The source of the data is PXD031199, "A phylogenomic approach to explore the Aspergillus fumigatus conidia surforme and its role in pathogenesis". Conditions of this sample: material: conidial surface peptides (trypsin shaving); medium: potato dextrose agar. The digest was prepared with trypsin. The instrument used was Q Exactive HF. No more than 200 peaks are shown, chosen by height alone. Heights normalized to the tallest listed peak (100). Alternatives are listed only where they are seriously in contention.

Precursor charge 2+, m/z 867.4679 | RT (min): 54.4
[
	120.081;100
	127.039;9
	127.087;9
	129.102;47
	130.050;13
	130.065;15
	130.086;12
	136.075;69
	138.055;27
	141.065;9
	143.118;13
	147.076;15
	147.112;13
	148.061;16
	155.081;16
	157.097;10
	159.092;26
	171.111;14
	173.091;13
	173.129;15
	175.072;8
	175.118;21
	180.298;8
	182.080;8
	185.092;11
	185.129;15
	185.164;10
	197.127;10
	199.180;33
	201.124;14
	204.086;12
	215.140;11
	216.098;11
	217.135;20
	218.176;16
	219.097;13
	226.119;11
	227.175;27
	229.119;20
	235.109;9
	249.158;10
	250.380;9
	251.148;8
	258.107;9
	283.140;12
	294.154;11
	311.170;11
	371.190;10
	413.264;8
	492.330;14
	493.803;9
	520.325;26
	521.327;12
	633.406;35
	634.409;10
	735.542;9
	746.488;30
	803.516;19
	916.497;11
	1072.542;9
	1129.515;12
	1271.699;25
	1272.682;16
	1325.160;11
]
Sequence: ILGVHIIGPNAGEMIAE
Confidence: very high
Lower-ranked matches: n/a
Calculated mass: 1732.9182 Da; Precursor mass error: +1.8 ppm; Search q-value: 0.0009; Specificity: one end was not made by the enzyme
Peak identities: 148.061 [y1 +E], 219.097 [y2 +A], 227.175 [b2 +IL], 520.325 [b5 +GVH], 633.406 [b6 +I], 746.488 [b7 +I], 803.516 [b8 +G], 1271.699 [b13], 130.050 [y1-H2O], 199.180 [a2], 492.330 [a5], 258.107 [internal-AGE], 283.140 [internal-PNA], 294.154 [internal-GVH], 521.327 [b5 iso1], 634.409 [b6 iso1]